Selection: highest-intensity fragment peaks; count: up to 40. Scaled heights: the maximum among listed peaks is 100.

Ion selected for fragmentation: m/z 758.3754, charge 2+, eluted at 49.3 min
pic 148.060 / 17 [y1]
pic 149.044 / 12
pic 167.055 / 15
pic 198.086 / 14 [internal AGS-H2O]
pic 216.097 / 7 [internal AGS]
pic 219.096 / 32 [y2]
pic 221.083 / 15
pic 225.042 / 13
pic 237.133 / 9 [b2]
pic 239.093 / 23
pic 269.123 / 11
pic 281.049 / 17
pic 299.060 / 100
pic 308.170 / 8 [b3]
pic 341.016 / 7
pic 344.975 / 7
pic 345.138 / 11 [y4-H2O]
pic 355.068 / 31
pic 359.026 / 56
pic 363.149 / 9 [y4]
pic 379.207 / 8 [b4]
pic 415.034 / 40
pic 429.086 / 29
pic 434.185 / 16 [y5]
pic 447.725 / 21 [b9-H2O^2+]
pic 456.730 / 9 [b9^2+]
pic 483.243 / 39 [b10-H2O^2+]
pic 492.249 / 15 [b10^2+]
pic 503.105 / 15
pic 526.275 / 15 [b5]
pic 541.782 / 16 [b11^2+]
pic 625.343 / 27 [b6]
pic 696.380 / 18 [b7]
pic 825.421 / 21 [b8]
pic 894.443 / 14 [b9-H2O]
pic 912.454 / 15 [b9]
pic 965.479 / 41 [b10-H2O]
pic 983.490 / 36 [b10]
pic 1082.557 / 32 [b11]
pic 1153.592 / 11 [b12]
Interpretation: VHAAFVAESAVAGSAE
Estimated confidence: firm, 99%
Close rivals: none close
Modifications: none; Elemental formula: C66H102N18O23; Precursor mass error: -0.2 ppm; Matched intensity: 54%; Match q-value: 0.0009; From protein: Cytochrome b-c1 complex subunit 2, mitochondrial (UQCRC2, P22695); Organism: Homo sapiens; Observed mass: 1514.736 Da; Order taken from the database: V1-H2, G13-S14

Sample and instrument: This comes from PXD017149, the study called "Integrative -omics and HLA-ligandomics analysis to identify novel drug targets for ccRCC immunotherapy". Sample from Homo sapiens. Recorded for this sample: material: tumor tissue; clinical group: clear cell renal cell carcinoma; extract: HLA class II peptides (Tü39 and L243 immunoprecipitation). There was no protease digestion in this experiment. Mass spectrometer: LTQ Orbitrap. Fragmentation method: HCD.